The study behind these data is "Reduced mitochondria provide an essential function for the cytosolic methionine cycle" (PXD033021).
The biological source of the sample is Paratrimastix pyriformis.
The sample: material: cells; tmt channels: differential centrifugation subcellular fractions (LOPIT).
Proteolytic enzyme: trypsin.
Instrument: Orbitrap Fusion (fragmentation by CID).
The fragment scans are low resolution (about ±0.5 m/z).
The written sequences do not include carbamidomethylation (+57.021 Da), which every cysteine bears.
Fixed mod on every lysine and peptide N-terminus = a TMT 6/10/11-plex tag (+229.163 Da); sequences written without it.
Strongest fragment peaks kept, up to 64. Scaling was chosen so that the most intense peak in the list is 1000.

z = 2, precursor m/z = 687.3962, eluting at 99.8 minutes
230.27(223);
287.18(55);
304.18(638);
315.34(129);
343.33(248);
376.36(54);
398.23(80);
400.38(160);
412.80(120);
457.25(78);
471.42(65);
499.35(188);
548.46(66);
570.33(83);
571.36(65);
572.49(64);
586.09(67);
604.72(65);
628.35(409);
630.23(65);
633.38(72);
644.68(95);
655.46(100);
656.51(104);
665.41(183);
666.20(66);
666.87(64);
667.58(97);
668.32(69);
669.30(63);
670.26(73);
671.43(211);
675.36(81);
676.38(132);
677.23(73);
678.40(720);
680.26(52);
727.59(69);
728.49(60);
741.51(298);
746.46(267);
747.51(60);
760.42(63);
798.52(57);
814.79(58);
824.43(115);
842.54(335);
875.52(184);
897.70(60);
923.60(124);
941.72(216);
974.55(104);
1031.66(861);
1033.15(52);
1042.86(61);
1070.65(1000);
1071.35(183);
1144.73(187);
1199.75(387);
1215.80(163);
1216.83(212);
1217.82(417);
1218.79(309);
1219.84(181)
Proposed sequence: LGVELTVEER, secure, 99%
Calculated monoisotopic mass: 1372.7765 Da
Precursor mass error: +1.0 ppm
Explained intensity: 58%
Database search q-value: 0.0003
Protein: 14-3-3 protein epsilon (PAPYR_2795, A0ABQ8UP39)
Protein's organism: Paratrimastix pyriformis
Neutral mass: 1372.778 Da
Fragment ions: {"304.18": "y2", "633.38": "y5", "746.46": "y6", "875.52": "y7", "974.55": "y8", "1031.66": "y9", "343.33": "b1", "400.38": "b2", "499.35": "b3", "628.35": "b4", "741.51": "b5", "842.54": "b6", "941.72": "b7", "1070.65": "b8", "1199.75": "b9", "287.18": "y2-NH3", "923.60": "b7-H2O", "315.34": "a1", "471.42": "a3", "678.40": "parent-H2O 2+", "747.51": "y6 iso1"}